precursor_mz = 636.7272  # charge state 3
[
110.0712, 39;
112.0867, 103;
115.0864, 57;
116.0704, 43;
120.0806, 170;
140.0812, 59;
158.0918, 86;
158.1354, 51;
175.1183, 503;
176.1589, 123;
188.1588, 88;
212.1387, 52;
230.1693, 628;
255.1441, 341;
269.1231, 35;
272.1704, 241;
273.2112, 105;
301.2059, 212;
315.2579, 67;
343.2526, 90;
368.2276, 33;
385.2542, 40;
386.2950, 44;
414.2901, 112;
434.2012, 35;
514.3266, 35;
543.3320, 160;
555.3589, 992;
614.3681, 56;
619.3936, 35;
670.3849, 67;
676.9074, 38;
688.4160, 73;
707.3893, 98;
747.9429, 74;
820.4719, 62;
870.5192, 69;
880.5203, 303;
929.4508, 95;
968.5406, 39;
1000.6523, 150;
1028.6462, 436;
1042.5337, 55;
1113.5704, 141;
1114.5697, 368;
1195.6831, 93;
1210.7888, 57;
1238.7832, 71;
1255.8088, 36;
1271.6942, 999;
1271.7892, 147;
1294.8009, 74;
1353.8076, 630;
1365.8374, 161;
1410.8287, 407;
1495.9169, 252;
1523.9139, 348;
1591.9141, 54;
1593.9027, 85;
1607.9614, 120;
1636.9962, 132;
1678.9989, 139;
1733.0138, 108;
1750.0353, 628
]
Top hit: [TMT6plex]-ALEAGK[TMT6plex]PIDGIIPR
Probability: 99%
Other candidates: none
Molecular formula: C81[13C]8H152N20[15N]2O23
Theoretical neutral mass: 1907.1610 Da
Backbone bonds with an ion: 12 of 13
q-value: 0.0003
Observed mass: 1907.160 Da
Order not fixed by the main ion series: P7-I8
Ions assigned:
y5	555.3589
b9	1353.8076
intact tag	230.1693
y1	175.1183
b6	1028.6462
b10	1410.8287
b11	1523.9139
y2-NH3	255.1441
y8	880.5203
a11	1495.9169
y2	272.1704
b1	301.2059
y11	1365.8374
b3	543.3320
a6	1000.6523
b12	1636.9962
y13	1607.9614
b2	414.2901
a1	273.2112
imm. R-NH3	112.0867
y1-NH3	158.0918
y10	1294.8009
y12++	747.9429
b8	1238.7832
y6	670.3849
a8	1210.7888
b4	614.3681
a2	386.2950
y3	385.2542
y9++	619.3936
y3-NH3	368.2276

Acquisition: This one is from Nematostella vectensis. Sample conditions: material: decellularized mesoglea (extracellular matrix). The protease here was trypsin. The instrument in this experiment was Q Exactive.